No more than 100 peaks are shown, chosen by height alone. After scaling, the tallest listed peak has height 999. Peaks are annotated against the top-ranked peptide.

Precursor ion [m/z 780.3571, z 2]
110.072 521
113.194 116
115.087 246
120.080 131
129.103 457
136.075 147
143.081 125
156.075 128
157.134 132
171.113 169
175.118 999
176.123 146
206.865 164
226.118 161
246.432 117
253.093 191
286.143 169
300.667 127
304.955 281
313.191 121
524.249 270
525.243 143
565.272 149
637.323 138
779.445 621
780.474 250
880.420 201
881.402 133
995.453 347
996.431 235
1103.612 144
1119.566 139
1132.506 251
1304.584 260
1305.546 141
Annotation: 110.072 immonium H; 115.087 a2; 120.080 immonium F; 143.081 b2; 171.113 int(LG); 175.118 y1; 176.123 y1 iso1; 253.093 int(DH); 286.143 int(LGD); 313.191 b4; 524.249 y4; 565.272 b6; 637.323 y5; 880.420 y7; 995.453 y8; 1132.506 y9
Proposed peptides:
- AALGDHDENISFDR (confidence 99%)
PTMs: none; Formula: C65H98N20O25; Error: -1.0 ppm; Bond coverage: 8 of 13; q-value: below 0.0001; Precursor neutral mass: 1558.700 Da; Residues whose order the peaks leave open: L3-G4, E8-N9, S11-D13

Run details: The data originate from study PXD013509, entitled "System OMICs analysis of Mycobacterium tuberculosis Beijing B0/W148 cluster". The sample is from Mycobacterium tuberculosis. Sample details: material: cells; medium: Middlebrook 7H9 with OADC; extract: whole-cell lysate, in-gel trypsin digest. Enzyme: trypsin. MS used: Q Exactive.